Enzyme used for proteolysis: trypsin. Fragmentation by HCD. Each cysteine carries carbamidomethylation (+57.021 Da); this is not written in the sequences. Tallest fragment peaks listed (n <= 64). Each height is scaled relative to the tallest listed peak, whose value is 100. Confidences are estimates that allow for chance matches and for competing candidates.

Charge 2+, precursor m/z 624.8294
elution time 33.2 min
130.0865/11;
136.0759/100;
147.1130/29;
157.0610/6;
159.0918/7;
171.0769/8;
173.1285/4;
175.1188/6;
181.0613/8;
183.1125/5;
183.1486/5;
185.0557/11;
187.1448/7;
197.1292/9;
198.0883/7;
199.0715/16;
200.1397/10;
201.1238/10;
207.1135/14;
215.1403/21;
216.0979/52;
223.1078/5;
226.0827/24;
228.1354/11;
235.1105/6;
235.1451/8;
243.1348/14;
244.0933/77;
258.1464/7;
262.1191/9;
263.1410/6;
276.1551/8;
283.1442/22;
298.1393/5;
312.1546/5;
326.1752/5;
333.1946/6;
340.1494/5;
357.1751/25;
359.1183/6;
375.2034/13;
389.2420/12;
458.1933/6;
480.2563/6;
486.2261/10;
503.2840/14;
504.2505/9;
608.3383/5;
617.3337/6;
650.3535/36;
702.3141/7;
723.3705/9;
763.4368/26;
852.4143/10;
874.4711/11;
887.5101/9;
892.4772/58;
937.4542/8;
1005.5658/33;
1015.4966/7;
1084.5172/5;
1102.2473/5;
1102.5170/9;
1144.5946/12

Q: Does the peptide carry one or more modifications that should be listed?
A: No modification to report.

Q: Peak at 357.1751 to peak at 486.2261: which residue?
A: For a gap of 129.0510, the match is glutamate (E), with residue mass 129.0426.

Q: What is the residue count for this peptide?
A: Peptide length = 10 residues.

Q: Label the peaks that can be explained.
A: y1 +K 147.1130, y2 +E 276.1551, y3 +L 389.2420, y4 +N 503.2840, y5 +F 650.3535, y6 +I 763.4368, y7 +E 892.4772, y8 +I 1005.5658, b2 +NE 244.0933, b3 +I 357.1751, b4 +E 486.2261, y1-NH3 130.0865, y2-H2O 258.1464, y7-H2O 874.4711, b2-H2O 226.0827, b3-NH3 340.1494, a2 216.0979, internal NL-CO 200.1397, internal EI-CO 215.1403, internal NL 228.1354, internal EI 243.1348, internal FN 262.1191, internal IFN 375.2034, internal EIFN 504.2505

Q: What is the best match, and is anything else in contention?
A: NEIEIFNLEK
Estimated confidence: 0.99

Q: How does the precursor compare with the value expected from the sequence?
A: The expected m/z is 624.8272, making the error +3.6 ppm.

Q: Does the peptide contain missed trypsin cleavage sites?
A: The peptide contains none.